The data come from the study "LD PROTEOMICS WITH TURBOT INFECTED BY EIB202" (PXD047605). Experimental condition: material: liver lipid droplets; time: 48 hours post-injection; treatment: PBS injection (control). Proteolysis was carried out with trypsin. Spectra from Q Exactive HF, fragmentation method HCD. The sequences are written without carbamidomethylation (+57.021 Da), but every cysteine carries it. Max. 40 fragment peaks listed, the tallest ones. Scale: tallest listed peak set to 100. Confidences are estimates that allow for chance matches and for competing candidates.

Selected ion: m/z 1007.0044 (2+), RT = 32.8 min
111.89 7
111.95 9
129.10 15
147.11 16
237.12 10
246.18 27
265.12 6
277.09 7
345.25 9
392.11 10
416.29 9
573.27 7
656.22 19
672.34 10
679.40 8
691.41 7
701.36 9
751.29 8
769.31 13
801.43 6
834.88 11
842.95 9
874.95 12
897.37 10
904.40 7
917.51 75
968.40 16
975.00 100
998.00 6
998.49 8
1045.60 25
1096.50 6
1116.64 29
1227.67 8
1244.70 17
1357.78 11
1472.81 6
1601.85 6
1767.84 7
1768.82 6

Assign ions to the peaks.
129.10 is y1-H2O, 147.11 is y1, 237.12 is a2, 246.18 is y2, 265.12 is b2, 277.09 is internal M[+15.9949]E, 345.25 is y3, 392.11 is internal M[+15.9949]ED, 416.29 is y4, 573.27 is internal PEFQA, 656.22 is b5, 672.34 is internal PEFQAV, 679.40 is y12^2, 691.41 is y6, 751.29 is b6-H2O, 769.31 is b6, 801.43 is y14^2, 834.88 is b14^2, 842.95 is y15-CH4SO^2, 874.95 is y15^2, 897.37 is b7, 904.40 is b8-CH4SO, 917.51 is y8, 968.40 is b8, 975.00 is precursor-CH4SO^2, 998.00 is precursor-H2O^2, 998.49 is precursor-NH3^2, 1045.60 is y9, 1096.50 is b9, 1116.64 is y10, 1227.67 is y11-NH3, 1244.70 is y11, 1357.78 is y12, 1472.81 is y13, 1601.85 is y14, 1767.84 is b15

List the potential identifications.
#1 TYM[+15.9949]EDLQAKPEFQAVVK, 99%